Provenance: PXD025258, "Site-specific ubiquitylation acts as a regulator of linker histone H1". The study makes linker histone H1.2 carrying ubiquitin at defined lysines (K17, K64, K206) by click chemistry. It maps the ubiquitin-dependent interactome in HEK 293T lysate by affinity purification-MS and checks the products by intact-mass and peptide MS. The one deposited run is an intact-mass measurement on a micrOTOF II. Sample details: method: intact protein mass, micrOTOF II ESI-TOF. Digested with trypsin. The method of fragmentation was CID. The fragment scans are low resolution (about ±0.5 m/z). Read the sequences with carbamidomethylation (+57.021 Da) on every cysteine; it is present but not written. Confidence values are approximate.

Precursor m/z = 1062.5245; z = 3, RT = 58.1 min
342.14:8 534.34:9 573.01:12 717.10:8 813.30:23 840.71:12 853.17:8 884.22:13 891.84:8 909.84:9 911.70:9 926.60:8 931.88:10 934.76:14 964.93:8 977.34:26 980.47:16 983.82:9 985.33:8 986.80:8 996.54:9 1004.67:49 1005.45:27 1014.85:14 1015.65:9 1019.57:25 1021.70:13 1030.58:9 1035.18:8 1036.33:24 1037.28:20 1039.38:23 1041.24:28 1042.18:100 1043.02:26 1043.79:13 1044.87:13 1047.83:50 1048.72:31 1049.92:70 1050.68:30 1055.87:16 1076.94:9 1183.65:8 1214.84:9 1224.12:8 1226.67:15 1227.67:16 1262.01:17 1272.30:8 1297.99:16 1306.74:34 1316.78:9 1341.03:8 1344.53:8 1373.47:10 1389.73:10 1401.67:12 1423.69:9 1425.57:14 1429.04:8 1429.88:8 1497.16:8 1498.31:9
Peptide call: CPADEPLAIMKPEIVFFGENLPEQFHR isolated at M+1
How sure: 0.25
Measured neutral mass: 3184.552 Da (M+1 peak)
Ion assignments:
342.14 8 unassigned
534.34 9 unassigned
573.01 12 unassigned
717.10 8 unassigned
813.30 23 y6
840.71 12 unassigned
853.17 8 unassigned
884.22 13 unassigned
891.84 8 unassigned
909.84 9 unassigned
911.70 9 unassigned
926.60 8 y7
931.88 10 y15++
934.76 14 unassigned
964.93 8 unassigned
977.34 26 unassigned
980.47 16 y16++ or b17++
983.82 9 unassigned
985.33 8 unassigned
986.80 8 unassigned
996.54 9 unassigned
1004.67 49 unassigned
1005.45 27 unassigned
1014.85 14 unassigned
1015.65 9 unassigned
1019.57 25 unassigned
1021.70 13 unassigned
1030.58 9 unassigned
1035.18 8 unassigned
1036.33 24 unassigned
1037.28 20 unassigned
1039.38 23 unassigned
1041.24 28 unassigned
1042.18 100 unassigned
1043.02 26 unassigned
1043.79 13 unassigned
1044.87 13 unassigned
1047.83 50 unassigned
1048.72 31 unassigned
1049.92 70 unassigned
1050.68 30 unassigned
1055.87 16 unassigned
1076.94 9 unassigned
1183.65 8 unassigned
1214.84 9 unassigned
1224.12 8 unassigned
1226.67 15 y10 or b11
1227.67 16 unassigned
1262.01 17 unassigned
1272.30 8 unassigned
1297.99 16 unassigned
1306.74 34 y22++
1316.78 9 unassigned
1341.03 8 unassigned
1344.53 8 unassigned
1373.47 10 y11
1389.73 10 unassigned
1401.67 12 unassigned
1423.69 9 unassigned
1425.57 14 unassigned
1429.04 8 unassigned
1429.88 8 unassigned
1497.16 8 unassigned
1498.31 9 unassigned